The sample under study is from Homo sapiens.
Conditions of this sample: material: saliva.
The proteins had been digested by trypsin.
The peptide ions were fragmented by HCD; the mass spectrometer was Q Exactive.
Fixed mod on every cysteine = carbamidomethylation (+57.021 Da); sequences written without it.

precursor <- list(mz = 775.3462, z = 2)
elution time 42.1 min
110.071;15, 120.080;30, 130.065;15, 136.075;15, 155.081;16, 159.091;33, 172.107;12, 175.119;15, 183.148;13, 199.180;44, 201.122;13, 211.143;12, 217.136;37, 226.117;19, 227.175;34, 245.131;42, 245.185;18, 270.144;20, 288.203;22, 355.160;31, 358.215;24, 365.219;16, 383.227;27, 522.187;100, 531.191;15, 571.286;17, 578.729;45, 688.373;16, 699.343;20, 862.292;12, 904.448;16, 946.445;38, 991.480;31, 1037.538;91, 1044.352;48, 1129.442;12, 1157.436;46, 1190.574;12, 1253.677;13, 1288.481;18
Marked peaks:
245.185,y2
991.480,y8
531.191,b9++
227.175,y2-H2O
358.215,y3-H2O
1044.352,b9-NH3
522.187,b9-H2O++
1157.436,b10-NH3
578.729,b10-H2O++
1288.481,b11-NH3
172.107,a2
110.071,immonium H
136.075,immonium Y
ID: QADEDYSHDLMLL (prob. 60%)